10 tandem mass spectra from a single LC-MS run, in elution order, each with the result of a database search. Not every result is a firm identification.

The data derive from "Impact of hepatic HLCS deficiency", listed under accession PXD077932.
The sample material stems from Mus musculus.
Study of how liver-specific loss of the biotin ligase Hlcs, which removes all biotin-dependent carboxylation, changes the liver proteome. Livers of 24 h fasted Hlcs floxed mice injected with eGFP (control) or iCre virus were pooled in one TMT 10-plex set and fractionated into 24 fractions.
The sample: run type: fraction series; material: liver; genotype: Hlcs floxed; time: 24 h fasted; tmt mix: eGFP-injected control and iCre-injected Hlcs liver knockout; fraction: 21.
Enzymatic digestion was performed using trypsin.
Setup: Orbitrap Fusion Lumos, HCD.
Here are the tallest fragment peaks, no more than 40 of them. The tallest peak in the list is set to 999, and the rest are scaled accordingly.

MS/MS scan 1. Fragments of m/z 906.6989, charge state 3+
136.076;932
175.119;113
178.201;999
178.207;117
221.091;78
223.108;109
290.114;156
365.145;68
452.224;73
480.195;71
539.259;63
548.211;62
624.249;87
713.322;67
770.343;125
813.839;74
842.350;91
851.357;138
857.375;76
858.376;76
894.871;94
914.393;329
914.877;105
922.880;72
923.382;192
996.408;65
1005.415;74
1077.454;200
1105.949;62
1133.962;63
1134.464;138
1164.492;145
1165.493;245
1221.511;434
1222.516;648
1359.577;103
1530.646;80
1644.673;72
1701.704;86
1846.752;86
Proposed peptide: unassigned

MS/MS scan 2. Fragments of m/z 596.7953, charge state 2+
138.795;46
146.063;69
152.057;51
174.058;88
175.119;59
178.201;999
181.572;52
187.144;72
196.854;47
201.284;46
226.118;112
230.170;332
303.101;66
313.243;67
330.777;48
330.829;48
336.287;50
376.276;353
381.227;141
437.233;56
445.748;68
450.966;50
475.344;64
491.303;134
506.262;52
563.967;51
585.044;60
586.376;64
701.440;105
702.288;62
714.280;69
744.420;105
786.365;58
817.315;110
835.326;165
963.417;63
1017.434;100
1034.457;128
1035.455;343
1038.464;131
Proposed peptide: [Acetyl]-MEEGGRDK[TMT6plex] (0.65)
Identified fragments: {"y1+": 376.276, "cleaved tag": 230.170, "y5++": 381.227, "y2+": 491.303, "b7+": 817.315, "y5-NH3+": 744.420, "b1+": 174.058, "a1+": 146.063, "y6++": 445.748, "b2+": 303.101, "b6+": 702.288, "y6-NH3++": 437.233}

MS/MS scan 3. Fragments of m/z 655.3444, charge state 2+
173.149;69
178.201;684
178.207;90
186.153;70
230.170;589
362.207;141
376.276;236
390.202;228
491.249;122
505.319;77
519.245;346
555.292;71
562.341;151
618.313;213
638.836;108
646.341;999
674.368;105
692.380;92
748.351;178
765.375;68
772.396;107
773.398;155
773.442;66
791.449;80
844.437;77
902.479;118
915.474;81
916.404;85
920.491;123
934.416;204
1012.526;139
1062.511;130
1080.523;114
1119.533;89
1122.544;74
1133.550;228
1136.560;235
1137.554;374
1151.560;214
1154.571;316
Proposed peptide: no confident match

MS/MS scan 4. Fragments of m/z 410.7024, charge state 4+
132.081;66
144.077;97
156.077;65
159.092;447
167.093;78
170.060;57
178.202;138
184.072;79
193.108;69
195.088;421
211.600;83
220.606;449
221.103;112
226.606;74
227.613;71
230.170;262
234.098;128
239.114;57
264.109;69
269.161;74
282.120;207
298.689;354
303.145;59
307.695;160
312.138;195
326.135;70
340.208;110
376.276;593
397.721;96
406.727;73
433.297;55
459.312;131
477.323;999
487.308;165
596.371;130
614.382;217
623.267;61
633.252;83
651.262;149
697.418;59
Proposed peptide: no confident match

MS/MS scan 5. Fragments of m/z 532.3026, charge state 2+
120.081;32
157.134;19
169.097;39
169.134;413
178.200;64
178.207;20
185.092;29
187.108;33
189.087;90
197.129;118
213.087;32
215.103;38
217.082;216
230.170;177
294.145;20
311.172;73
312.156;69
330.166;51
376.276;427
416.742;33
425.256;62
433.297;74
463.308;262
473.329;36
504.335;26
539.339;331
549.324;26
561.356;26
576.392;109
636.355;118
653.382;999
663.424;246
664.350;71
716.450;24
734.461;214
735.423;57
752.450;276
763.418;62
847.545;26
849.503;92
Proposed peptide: no confident match

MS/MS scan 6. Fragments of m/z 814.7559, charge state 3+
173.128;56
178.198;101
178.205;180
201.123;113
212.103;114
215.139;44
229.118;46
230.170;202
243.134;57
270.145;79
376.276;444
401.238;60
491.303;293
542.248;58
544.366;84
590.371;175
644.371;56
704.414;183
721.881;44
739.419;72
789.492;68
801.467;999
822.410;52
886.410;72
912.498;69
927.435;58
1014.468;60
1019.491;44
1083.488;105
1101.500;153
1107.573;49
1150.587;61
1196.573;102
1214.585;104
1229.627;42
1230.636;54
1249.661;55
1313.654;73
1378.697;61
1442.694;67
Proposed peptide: no peptide assigned

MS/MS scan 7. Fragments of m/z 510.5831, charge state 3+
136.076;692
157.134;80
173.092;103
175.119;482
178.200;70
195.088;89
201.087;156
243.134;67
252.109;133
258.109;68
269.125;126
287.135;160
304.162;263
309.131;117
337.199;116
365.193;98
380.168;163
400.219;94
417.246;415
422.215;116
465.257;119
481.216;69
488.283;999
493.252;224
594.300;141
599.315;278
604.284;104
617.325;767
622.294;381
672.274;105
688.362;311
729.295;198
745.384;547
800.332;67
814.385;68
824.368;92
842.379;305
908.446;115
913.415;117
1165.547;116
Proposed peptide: none found

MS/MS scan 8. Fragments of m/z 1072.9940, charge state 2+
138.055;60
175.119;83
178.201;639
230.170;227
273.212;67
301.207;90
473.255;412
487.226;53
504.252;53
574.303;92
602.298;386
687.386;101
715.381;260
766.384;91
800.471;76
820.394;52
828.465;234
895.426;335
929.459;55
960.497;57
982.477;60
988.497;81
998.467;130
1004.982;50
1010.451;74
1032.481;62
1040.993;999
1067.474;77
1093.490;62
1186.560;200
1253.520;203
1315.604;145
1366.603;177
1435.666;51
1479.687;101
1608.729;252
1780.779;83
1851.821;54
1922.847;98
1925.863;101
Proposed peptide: [TMT6plex]-AGDEIIC[Carbamidomethyl]M[Oxidation]DEVYGGTNR (0.99)
Identified fragments: {"prec-CH4SO++": 1040.993, "b3+": 473.255, "b4+": 602.298, "y8+": 895.426, "b5+": 715.381, "y14-CH4SO+": 1608.729, "b6+": 828.465, "cleaved tag": 230.170, "y11-CH4SO+": 1253.520, "b9-CH4SO+": 1186.560, "y12-CH4SO+": 1366.603, "b10-CH4SO+": 1315.604, "y13-CH4SO+": 1479.687, "a5+": 687.386, "a4+": 574.303, "y7+": 766.384, "b1+": 301.207, "y16-CH4SO+": 1780.779, "y1+": 175.119, "b7+": 988.497, "a6+": 800.471, "y9+": 1010.451, "a1+": 273.212, "y10-CH4SO+": 1093.490, "a7+": 960.497, "y5+": 504.252, "y5-NH3+": 487.226}

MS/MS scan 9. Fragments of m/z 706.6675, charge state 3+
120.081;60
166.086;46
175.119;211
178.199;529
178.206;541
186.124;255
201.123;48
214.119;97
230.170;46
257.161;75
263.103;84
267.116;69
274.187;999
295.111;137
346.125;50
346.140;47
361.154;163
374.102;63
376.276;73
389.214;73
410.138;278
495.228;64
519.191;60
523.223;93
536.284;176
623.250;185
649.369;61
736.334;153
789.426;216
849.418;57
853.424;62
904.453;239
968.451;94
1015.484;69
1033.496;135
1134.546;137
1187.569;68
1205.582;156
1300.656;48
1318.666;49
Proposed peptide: unknown

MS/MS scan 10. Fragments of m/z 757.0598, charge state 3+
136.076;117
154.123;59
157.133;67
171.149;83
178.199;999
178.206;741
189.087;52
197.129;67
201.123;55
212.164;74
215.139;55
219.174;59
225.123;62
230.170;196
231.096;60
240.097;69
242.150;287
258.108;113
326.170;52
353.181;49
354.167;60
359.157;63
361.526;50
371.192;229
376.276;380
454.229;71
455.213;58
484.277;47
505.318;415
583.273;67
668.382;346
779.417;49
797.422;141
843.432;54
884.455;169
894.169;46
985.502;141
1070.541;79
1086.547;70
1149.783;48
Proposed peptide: unknown